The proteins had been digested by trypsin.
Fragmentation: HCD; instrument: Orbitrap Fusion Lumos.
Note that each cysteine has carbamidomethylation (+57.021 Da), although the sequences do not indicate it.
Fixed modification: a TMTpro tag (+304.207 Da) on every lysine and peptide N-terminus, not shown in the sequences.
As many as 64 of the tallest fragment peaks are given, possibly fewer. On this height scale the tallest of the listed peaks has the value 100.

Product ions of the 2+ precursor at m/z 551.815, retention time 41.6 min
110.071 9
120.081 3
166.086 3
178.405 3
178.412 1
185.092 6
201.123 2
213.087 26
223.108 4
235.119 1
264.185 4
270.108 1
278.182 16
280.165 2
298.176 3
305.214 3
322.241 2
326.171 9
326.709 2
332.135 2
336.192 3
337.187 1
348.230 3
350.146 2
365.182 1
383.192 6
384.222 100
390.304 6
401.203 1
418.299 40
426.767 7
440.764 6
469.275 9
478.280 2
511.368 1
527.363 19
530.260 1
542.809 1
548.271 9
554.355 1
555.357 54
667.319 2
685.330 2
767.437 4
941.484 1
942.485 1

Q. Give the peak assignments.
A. {"166.09": "y1 +F", "223.11": "y2 +G", "336.19": "y3 +L", "548.27": "y5 +PD", "685.33": "y6 +H", "418.30": "b1 +L", "555.36": "b2 +H", "767.44": "b4 +PD", "384.22": "b4++", "440.76": "b5++ +L", "469.28": "b6++ +G", "530.26": "y5-H2O", "667.32": "y6-H2O", "390.30": "a1", "527.36": "a2", "542.81": "prec-H2O++", "185.09": "PD-CO internal", "213.09": "PD internal", "235.12": "HP internal", "326.17": "PDL internal", "350.15": "HPD internal", "383.19": "PDLG internal", "110.07": "H immonium", "120.08": "F immonium", "305.21": "whole tag"}

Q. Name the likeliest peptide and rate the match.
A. LHPDLGF
Conf.: firm

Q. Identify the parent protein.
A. Sec1 family domain-containing protein 2 (SCFD2, Q8WU76), residues 678 to 684.

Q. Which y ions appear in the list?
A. y1, y2, y3, y5 and y6.